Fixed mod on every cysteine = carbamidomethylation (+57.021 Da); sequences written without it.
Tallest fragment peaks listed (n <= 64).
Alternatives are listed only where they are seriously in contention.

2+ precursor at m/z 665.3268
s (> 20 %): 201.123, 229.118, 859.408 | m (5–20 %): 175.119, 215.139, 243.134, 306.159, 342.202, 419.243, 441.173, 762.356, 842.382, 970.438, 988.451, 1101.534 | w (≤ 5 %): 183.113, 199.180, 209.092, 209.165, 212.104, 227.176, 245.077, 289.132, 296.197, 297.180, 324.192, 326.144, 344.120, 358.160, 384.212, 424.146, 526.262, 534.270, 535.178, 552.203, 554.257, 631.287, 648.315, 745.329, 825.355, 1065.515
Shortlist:
* DLLEPNNDIMR 99%
PTMs: none
Calculated monoisotopic mass: 1328.6395 Da
Explained intensity: 94%
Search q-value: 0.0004
Order taken from the database: D1-L2
Fragment ions: 175.119 (y1) | 199.180 (internal LL-CO) | 201.123 (a2) | 212.104 (internal PN) | 215.139 (internal LE-CO) | 227.176 (internal LL) | 229.118 (b2) | 243.134 (internal LE) | 289.132 (y2-NH3) | 306.159 (y2) | 324.192 (b3-H2O) | 326.144 (internal PNN) | 342.202 (b3) | 344.120 (internal NND) | 419.243 (y3) | 441.173 (internal PNND) | 534.270 (y4) | 554.257 (internal PNNDI) | 631.287 (y5-NH3) | 648.315 (y5) | 745.329 (y6-NH3) | 762.356 (y6) | 842.382 (y7-NH3) | 859.408 (y7) | 970.438 (y8-H2O) | 988.451 (y8) | 1101.534 (y9)

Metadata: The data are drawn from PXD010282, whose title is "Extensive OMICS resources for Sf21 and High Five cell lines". The study covers Spodoptera frugiperda and Trichoplusia ni. Recorded for this sample: strain: Sf21; material: cells; extract: tryptic peptides, high pH reversed-phase prefractionated; method: MaxQuant Andromeda peak list, HCD FTMS. Enzyme: trypsin. These are deconvoluted peaks, so an ion of higher charge, the precursor included, can appear at its 1+ m/z.